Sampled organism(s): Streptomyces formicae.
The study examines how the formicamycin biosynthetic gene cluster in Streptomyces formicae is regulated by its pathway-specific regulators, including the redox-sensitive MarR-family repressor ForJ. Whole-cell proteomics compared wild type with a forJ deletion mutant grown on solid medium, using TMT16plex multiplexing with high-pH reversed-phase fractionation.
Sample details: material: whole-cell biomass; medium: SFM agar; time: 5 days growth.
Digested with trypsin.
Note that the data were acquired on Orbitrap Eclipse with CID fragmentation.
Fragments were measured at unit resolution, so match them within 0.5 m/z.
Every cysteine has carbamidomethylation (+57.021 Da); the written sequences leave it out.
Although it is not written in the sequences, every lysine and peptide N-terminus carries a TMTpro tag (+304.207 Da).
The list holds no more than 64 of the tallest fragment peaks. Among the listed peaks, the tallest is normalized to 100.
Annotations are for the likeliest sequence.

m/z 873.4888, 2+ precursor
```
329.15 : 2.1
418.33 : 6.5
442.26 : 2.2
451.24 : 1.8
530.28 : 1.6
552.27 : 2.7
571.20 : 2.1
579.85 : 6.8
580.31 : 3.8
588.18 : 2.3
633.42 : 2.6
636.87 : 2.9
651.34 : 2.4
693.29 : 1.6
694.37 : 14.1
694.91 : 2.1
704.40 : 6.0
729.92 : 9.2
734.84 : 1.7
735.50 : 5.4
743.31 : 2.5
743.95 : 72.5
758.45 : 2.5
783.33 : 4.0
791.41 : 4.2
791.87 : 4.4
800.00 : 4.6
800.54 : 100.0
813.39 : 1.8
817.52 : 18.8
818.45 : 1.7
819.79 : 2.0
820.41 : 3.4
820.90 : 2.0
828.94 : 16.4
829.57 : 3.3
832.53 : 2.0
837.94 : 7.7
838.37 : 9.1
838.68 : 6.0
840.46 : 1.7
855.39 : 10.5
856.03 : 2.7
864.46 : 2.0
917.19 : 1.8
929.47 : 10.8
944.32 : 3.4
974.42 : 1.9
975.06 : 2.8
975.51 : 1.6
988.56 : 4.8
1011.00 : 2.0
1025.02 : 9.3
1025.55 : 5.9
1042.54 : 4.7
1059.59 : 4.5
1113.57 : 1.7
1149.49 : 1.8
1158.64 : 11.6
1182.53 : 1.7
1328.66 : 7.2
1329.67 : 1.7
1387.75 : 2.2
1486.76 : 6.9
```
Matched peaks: 588.18 y6, 758.45 y8, 929.47 y10, 1328.66 y14, 418.33 b1, 633.42 b3, 704.40 b4, 817.52 b5, 988.56 b7, 1059.59 b8, 1158.64 b9, 1387.75 b11, 1486.76 b12, 571.20 y6-NH3, 855.39 y9-NH3, 1025.55 y11-NH3, 800.54 b5-NH3, 818.45 b5 iso1, 1329.67 y14 iso1
Candidate peptides:
- ISQAIGNAVNDVIGA 0.99
Mods: only the fixed ones | Formula: C69[13C]7H129N19[15N]2O25 | Calculated monoisotopic mass: 1744.9644 Da | Bonds covered: 9 of 14 | Source protein: Integral membrane protein (KY5_5143, A0A291QEL5) | Location: 58-72 | Precursor neutral mass: 1744.963 Da | Order not fixed by the main ion series: S2-Q3, G6-N7, N10-D11, I13-A15